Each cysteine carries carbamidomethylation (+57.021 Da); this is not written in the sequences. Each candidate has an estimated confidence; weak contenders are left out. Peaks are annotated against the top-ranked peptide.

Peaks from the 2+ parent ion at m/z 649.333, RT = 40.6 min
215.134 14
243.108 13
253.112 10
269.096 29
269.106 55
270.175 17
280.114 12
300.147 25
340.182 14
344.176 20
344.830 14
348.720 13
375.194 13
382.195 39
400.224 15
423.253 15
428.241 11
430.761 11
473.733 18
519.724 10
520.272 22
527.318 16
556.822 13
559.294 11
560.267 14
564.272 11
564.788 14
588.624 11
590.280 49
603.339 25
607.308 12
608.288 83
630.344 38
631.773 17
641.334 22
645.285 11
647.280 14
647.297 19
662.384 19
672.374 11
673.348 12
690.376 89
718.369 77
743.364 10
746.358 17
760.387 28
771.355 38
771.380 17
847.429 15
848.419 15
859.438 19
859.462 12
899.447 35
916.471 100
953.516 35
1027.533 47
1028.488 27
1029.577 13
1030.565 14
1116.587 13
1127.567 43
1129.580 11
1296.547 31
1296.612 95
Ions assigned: 382.195 = y3, 520.272 = int(VEKY), 527.318 = b5, 590.280 = y5-H2O, 608.288 = y5, 662.384 = a6, 672.374 = b6-H2O, 673.348 = b6-NH3, 690.376 = b6, 771.355 = y6, 899.447 = y7, 916.471 = b8, 1028.488 = y8, 1116.587 = b10, 1127.567 = y9
What it could be: {"AVVEKYPELSY": "99%"}
Mods: none
Theoretical neutral mass: 1296.6602 Da
Intensity explained: 37%
Cleavages seen: 7 of 10
Neutral mass: 1296.651 Da

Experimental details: Protease: trypsin.